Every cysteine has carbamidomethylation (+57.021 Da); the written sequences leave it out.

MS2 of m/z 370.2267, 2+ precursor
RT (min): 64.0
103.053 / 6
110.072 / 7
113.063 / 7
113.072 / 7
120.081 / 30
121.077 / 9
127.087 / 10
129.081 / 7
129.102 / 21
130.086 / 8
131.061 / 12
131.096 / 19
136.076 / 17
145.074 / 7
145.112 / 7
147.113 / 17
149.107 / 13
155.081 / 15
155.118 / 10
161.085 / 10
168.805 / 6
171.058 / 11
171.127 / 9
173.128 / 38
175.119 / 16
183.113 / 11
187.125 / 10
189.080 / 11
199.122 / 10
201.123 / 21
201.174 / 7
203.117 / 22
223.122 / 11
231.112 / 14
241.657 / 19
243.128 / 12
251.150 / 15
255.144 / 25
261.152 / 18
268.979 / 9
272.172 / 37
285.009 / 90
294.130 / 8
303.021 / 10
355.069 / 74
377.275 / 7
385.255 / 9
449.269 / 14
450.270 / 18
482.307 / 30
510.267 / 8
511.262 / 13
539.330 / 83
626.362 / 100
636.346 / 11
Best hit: LSGPLPR
Certainty: low, 50%
Could also be: LSGPIPR - low, 50%
Observed mass: 738.439 Da
Peaks accounted for, taking the likeliest candidate: {"y1": 175.119, "y2": 272.172, "y3": 385.255, "y4": 482.307, "y4²⁺": 241.657, "y5": 539.330, "y6": 626.362, "b2": 201.123, "y2-NH3": 255.144, "b2-H2O": 183.113, "b5-H2O": 450.270, "a2": 173.128}

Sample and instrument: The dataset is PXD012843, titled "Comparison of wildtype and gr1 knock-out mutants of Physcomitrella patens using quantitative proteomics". Sample origin: Physcomitrium patens. The sample: material: protonema; treatment: high light; time: 1 h; mixed genotypes: wild type background (plastid roGFP2 sensor line) and gr1 knockout. Enzyme: trypsin. Fragment spectra were generated by HCD and measured on Q Exactive.